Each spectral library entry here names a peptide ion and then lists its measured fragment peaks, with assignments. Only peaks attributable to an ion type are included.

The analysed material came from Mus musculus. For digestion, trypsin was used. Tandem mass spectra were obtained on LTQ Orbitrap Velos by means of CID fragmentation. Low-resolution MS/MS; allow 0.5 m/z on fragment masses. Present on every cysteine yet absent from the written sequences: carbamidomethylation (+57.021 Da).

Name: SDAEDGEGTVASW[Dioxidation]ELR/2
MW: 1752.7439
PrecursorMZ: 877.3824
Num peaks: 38
399.40 29 y3-H2O
500.33 47 b5-H2O
518.03 88 b5
519.11 30 b5 isotope
575.29 20 b6
635.39 165 y4
676.58 83 y12 2+
686.17 50 b7-H2O
704.28 202 b7
722.42 630 y5
723.50 98 y5 isotope
743.38 39 b8-H2O
761.26 24 b8
775.36 21 y6-H2O
776.41 107 y6-NH3 or y14 2+
793.51 999 y6
794.48 240 y6 isotope
844.54 110 b9-H2O
892.59 270 y7
893.53 110 y7 isotope
943.38 122 b10-H2O
961.34 151 b10
962.20 37 b10 isotope
993.65 176 y8
994.65 57 y8 isotope
1014.50 228 b11-H2O
1015.47 62 b11-H2O isotope
1032.56 192 b11
1050.54 754 y9
1051.64 136 y9 isotope
1101.42 33 b12-H2O
1119.57 54 b12
1179.66 40 y10
1236.72 134 y11
1237.73 31 y11 isotope
1337.61 23 b13
1351.51 94 y12
1352.57 89 y12 isotope
Probability: 0.90